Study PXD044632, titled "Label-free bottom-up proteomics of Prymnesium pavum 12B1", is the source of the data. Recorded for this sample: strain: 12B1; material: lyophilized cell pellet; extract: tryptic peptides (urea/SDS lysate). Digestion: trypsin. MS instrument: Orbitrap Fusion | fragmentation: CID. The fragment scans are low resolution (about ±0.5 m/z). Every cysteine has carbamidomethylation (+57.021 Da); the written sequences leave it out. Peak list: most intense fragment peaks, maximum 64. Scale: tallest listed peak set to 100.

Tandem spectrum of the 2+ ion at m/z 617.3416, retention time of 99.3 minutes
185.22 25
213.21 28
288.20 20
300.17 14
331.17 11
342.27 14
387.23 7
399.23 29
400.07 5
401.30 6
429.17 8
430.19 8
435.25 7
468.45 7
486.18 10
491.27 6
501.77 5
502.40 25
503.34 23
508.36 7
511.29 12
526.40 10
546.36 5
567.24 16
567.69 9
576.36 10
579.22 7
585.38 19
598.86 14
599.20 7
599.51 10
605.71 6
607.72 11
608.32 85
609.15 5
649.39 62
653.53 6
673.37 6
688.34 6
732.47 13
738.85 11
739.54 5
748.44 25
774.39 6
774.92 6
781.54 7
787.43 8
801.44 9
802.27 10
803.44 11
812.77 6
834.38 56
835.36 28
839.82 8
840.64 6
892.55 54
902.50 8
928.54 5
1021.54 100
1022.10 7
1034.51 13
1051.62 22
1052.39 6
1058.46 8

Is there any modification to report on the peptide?
No, there is none to report.

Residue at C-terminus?
R = arginine.

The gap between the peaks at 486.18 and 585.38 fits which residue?
The interval measures 99.20 and matches valine (V), residue mass 99.07.

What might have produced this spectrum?
VIEGSVFDVLR (0.99)

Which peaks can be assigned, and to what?
185.22 = a_2 | 213.21 = b_2 | 288.20 = y_2 | 342.27 = b_3 | 387.23 = y_3 | 399.23 = b_4 | 400.07 = b_4 M+1 | 486.18 = b_5 | 502.40 = y_4 | 511.29 = y_9^2 | 585.38 = b_6 | 608.32 = precursor-H2O^2 | 649.39 = y_5 | 732.47 = b_7 | 748.44 = y_6 | 892.55 = y_8 | 928.54 = b_9-H2O | 1021.54 = y_9

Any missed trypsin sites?
It has none.